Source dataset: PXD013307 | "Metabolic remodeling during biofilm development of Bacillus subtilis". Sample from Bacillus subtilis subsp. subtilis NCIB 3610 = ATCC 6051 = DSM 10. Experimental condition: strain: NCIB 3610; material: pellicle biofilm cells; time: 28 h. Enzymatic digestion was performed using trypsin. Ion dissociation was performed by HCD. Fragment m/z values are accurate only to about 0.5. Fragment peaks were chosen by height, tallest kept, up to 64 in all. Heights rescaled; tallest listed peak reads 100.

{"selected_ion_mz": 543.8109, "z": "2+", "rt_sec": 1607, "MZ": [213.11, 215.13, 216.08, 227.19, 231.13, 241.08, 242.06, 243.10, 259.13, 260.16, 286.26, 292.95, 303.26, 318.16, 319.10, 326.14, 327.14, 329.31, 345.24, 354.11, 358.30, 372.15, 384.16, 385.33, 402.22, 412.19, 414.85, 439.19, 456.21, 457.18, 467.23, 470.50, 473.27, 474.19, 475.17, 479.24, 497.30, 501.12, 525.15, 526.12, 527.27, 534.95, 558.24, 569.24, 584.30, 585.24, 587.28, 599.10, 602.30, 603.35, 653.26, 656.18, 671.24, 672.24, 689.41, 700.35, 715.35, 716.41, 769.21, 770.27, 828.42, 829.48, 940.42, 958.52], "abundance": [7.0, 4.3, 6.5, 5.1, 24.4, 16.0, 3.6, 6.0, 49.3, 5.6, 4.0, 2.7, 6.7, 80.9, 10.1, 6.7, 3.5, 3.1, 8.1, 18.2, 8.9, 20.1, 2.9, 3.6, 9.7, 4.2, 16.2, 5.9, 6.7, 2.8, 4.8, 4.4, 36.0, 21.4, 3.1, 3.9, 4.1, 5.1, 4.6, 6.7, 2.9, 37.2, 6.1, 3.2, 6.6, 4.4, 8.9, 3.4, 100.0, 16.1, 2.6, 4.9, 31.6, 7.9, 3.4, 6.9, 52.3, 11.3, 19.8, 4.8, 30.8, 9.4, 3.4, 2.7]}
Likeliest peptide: EELIEAVRK
Assignment confidence: 0.99
Mass error: -0.8 ppm; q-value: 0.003; Protein: 6-phosphogluconate dehydrogenase, NADP(+)-dependent, decarboxylating (gndA, P80859); Organism: Bacillus subtilis; Measured neutral mass: 1085.607 Da
Interpreted peaks: 231.13 a2 | 241.08 b2-H2O | 259.13 b2 | 303.26 y2 | 354.11 b3-H2O | 358.30 y6++ | 372.15 b3 | 402.22 y3 | 414.85 y7++ | 456.21 y4-NH3 | 467.23 b4-H2O | 473.27 y4 | 479.24 y8++ | 534.95 parent-H2O++ | 584.30 y5-H2O | 602.30 y5 | 603.35 y5 13C | 715.35 y6 | 716.41 y6 13C | 828.42 y7 | 829.48 y7 13C | 940.42 b8